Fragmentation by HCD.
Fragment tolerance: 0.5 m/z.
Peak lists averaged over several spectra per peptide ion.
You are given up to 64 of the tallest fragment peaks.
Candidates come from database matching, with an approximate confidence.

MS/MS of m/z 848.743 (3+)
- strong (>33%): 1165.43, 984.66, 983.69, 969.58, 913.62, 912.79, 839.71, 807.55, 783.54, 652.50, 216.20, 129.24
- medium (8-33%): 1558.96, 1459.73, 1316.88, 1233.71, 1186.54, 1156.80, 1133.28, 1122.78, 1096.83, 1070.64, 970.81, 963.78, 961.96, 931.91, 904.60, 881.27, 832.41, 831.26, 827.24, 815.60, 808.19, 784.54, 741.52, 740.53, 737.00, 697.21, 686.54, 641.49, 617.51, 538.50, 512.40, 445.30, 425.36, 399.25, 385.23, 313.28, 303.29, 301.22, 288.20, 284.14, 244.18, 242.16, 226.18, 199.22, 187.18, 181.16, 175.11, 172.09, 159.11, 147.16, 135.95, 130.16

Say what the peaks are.
175.11 = y1 +R; 399.25 = y3 +HS; 512.40 = y4 +I; 641.49 = y5 +E; 912.79 = y8 +TAV; 983.69 = y9 +A; 1096.83 = y10 +I; 1233.71 = y11 +H; 617.51 = y11^2+; 839.71 = y15^2+; 963.78 = y17^2+ +TF; 1165.43 = y21^2+; 216.20 = b2 +SQ; 303.29 = b3 +S; 244.18 = y2-18; 199.22 = b2-17; 808.19 = b15-18^2+; 1133.28 = b21-18^2+; 740.53 = y6 or y13^2+; 984.66 = y9 isotope

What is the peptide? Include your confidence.
SQSSNDTFPTVM[Oxidation]HIATAVEIHSR
Certainty: 0.99

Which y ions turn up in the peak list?
y1, y3, y4, y5, y8, y9, y10, y11, y15, y17 and y21.